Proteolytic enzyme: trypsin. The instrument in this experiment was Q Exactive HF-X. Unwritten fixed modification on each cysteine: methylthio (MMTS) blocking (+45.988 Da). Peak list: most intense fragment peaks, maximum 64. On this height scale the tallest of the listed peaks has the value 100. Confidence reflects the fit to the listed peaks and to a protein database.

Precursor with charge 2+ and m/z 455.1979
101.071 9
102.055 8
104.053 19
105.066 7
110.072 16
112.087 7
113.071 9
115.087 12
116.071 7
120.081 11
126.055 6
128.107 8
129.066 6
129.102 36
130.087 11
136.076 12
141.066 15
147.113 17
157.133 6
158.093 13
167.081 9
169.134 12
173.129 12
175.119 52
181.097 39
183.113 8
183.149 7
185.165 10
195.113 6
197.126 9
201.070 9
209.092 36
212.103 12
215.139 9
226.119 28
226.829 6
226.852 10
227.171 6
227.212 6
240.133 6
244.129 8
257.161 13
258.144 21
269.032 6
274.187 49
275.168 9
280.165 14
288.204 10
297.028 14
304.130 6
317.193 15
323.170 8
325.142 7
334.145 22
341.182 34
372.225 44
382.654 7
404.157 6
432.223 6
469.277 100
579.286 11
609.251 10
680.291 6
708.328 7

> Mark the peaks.
112.087 -> R-NH3 immonium, 141.066 -> b2-H2O, 158.093 -> y1-NH3, 175.119 -> y1, 212.103 -> b3-H2O, 257.161 -> y2-NH3, 274.187 -> y2, 609.251 -> y5, 680.291 -> y6

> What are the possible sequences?
GTAACADVR (confidence 98%)